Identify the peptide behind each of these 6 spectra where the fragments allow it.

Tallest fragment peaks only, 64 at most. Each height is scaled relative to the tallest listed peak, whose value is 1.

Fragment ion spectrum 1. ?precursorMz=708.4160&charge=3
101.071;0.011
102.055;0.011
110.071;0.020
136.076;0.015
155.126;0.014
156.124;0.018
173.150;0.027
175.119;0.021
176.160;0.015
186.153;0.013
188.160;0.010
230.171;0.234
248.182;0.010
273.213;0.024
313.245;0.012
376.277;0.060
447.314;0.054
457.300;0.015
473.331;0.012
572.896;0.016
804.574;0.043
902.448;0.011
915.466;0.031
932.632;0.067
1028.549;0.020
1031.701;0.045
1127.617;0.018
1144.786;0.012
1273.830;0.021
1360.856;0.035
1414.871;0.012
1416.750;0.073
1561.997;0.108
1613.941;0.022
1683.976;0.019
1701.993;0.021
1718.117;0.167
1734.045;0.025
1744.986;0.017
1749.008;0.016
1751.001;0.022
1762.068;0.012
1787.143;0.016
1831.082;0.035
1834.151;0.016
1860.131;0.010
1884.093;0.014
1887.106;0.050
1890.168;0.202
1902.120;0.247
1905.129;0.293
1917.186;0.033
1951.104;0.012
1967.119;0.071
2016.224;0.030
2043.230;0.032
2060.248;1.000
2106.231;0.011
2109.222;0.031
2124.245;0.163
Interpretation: [+42.0106]-TM[+15.9949]DK[+229.1629]SELVQK[+229.1629]AK[+229.1629] [0.90]
Modifications: acetylation on the N-terminus, oxidation on M2, a TMT 6/10/11-plex tag on K4, a TMT 6/10/11-plex tag on K10 and a TMT 6/10/11-plex tag on K12
Cleavages seen: 9 of 11
Interpreted peaks: cleaved tag = 230.171, y9 = 1718.117, y4 = 932.632, y1 = 376.277, y2 = 447.314, y5 = 1031.701, y3 = 804.574, y8 = 1360.856, b6-64 = 915.466, y7 = 1273.830, b7-64 = 1028.549, b11-64 = 1683.976, b8-64 = 1127.617, y6^2+ = 572.896, y6 = 1144.786, imm. E = 102.055, imm. Q = 101.071

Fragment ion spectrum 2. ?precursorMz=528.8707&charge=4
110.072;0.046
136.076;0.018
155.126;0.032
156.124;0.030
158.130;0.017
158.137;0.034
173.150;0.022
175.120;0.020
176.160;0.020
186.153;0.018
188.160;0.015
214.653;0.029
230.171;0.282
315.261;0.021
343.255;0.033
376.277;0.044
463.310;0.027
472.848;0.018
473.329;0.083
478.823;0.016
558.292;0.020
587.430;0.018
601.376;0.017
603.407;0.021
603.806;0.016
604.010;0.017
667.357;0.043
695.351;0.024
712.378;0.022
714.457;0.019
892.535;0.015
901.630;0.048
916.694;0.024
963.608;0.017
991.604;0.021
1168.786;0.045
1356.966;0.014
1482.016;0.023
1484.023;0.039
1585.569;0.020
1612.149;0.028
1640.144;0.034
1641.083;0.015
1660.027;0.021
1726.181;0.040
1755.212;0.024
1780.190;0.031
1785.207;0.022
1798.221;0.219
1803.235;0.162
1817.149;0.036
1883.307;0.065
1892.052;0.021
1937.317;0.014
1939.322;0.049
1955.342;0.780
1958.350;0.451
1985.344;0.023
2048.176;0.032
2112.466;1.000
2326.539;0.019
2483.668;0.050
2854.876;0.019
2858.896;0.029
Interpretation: [+229.1629]-K[+229.1629]K[+229.1629]PLK[+229.1629]QPK[+229.1629] [0.90]
Modifications: a TMT 6/10/11-plex tag on the N-terminus, a TMT 6/10/11-plex tag on K1, a TMT 6/10/11-plex tag on K2, a TMT 6/10/11-plex tag on K5 and a TMT 6/10/11-plex tag on K8
Cleavages seen: 4 of 7
Interpreted peaks: p = 2112.466, cleaved tag = 230.171, y2 = 473.329, y6 = 1168.786, y1 = 376.277, b6 = 1640.144, a6 = 1612.149, a2 = 916.694, b2^2+ = 472.848, b1 = 587.430

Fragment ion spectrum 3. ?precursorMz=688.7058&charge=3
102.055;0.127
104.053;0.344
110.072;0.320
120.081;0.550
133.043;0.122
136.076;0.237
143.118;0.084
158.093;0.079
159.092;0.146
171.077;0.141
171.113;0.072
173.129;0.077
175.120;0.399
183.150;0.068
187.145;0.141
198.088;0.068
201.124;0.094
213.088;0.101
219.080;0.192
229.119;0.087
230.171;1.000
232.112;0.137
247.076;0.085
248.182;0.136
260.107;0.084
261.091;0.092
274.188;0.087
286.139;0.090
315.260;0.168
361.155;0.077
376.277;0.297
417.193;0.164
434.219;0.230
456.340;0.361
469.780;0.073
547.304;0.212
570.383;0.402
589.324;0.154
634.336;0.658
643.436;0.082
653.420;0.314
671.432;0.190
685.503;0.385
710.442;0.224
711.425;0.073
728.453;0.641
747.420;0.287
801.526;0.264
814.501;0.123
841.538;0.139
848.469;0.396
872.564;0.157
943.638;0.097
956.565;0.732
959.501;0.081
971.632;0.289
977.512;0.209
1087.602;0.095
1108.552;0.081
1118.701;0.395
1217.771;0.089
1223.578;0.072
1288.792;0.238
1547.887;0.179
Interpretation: [+229.1629]-ILNTGLDMETLSIC[+57.0215]VR [0.99]
Modifications: a TMT 6/10/11-plex tag on the N-terminus and carbamidomethylation on C14
Cleavages seen: 14 of 15
Interpreted peaks: cleaved tag = 230.171, b7 = 956.565, y5 = 634.336, b5 = 728.453, b3 = 570.383, y1 = 175.120, y7 = 848.469, b2 = 456.340, imm. M = 104.053, b4-18 = 653.420, y6 = 747.420, y3 = 434.219, b5-18 = 710.442, y4 = 547.304, y8 = 977.512, DM-28 internal = 219.080, b4 = 671.432, a1 = 315.260, y3-17 = 417.193, b6 = 841.538, C[+57.0215]V-28 internal = 232.112, imm. E = 102.055, imm. C(cam) = 133.043, b8 = 1087.602, LS internal = 201.124, ME internal = 261.091, GLD internal = 286.139, LD internal = 229.119, y2 = 274.188, DM internal = 247.076, C[+57.0215]V internal = 260.107, GL-28 internal = 143.118, a4 = 643.436, y9 = 1108.552, y8-18 = 959.501, y1-17 = 158.093, SIC[+57.0215] internal = 361.155, LS-28 internal = 173.129, b5-17 = 711.425, y10 = 1223.578, GL internal = 171.113

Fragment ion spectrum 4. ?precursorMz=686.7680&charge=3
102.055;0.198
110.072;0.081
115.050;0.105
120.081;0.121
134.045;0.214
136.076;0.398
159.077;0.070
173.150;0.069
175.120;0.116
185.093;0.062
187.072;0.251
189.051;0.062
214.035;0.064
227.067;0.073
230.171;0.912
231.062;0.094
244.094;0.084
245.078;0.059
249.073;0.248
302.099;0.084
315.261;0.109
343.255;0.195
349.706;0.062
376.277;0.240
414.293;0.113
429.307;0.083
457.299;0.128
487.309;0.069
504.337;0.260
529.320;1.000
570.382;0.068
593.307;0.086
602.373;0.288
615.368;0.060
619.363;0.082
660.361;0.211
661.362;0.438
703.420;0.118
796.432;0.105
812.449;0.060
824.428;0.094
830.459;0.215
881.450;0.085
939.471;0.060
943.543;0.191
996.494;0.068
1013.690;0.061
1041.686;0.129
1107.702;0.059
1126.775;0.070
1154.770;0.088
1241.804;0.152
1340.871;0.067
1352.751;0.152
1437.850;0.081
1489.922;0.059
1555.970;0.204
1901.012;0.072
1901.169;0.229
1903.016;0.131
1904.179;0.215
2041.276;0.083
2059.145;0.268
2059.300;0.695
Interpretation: [+229.1629]-NLINK[+229.1629]LSVVDQK[+229.1629] [0.90]
Modifications: a TMT 6/10/11-plex tag on the N-terminus, a TMT 6/10/11-plex tag on K5 and a TMT 6/10/11-plex tag on K12
Cleavages seen: 9 of 11
Interpreted peaks: cleaved tag = 230.171, y2 = 504.337, y1 = 376.277, b7 = 1241.804, b5 = 1041.686, b2 = 457.299, b6 = 1154.770, a2 = 429.307, y3 = 619.363, a6 = 1126.775, y2-17 = 487.309, b3 = 570.382, b8 = 1340.871, a5 = 1013.690

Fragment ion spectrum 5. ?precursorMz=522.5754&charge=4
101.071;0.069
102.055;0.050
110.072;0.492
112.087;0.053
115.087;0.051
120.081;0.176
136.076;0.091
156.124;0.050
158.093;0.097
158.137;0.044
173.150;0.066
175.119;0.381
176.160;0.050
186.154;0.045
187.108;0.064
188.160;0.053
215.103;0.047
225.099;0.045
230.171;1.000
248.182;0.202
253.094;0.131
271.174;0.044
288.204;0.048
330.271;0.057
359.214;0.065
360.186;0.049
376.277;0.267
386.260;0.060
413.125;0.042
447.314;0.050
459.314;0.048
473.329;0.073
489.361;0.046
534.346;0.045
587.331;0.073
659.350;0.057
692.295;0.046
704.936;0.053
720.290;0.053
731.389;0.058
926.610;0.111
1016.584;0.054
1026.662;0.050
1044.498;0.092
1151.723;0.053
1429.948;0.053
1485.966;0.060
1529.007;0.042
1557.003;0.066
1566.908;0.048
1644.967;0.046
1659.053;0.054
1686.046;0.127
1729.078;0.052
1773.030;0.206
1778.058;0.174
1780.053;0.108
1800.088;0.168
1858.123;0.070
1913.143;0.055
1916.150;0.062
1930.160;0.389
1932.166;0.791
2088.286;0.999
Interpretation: [+229.1629]-ELK[+229.1629]LK[+229.1629]EGAENLR [0.45]; alternatively [+229.1629]-ELK[+229.1629]IK[+229.1629]EGAENLR [0.45]
These differ only by I and L, which have the same mass.
Interpreted peaks for the leading candidate: cleaved tag = 230.171, y1 = 175.119, b10 = 1800.088, b9 = 1686.046, y1-17 = 158.093, b8 = 1557.003, b1 = 359.214, b7 = 1485.966, y6 = 659.350, imm. R-17 = 112.087, y11 = 1729.078, imm. E = 102.055, y2 = 288.204, a8 = 1529.007

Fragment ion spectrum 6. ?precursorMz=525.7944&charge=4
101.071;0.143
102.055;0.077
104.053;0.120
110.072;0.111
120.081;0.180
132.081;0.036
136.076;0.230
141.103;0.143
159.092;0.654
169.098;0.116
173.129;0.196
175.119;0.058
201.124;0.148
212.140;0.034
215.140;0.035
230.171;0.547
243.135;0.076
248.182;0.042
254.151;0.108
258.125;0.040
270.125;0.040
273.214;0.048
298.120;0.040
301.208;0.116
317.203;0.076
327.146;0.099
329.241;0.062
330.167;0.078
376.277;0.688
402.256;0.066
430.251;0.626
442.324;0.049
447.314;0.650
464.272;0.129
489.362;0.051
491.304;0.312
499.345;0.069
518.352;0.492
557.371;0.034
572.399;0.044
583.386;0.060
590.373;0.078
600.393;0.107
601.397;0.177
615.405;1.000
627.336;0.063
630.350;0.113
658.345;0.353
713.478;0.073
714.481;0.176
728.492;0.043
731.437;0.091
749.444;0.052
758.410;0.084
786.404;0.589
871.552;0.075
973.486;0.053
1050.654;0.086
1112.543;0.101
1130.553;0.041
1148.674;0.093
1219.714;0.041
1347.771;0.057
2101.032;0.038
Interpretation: [+229.1629]-AEPMQWASLELPAAK[+229.1629] [0.99]
Modifications: a TMT 6/10/11-plex tag on the N-terminus and a TMT 6/10/11-plex tag on K15
Cleavages seen: 10 of 14
Interpreted peaks: y4 = 615.405, y1 = 376.277, imm. W = 159.092, y2 = 447.314, b2 = 430.251, b5 = 786.404, cleaved tag = 230.171, y3 = 518.352, b4 = 658.345, SL-28 internal = 173.129, SL internal = 201.124, PA-28 internal = 141.103, imm. Q = 101.071, imm. M = 104.053, b1 = 301.208, PA internal = 169.098, a4 = 630.350, b8-18 = 1112.543, a5 = 758.410, SLE internal = 330.167, imm. E = 102.055, LE internal = 243.135, a2 = 402.256, a1 = 273.214, y5 = 728.492, b8 = 1130.553, WA internal = 258.125, LE-28 internal = 215.140

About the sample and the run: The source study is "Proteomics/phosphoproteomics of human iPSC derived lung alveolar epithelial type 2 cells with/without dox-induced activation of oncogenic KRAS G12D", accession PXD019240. The sample was taken from Homo sapiens. Protein cleavage by trypsin. Data acquired on Q Exactive HF-X. Fragments with a clear isotope pattern were recalculated as singly charged ions.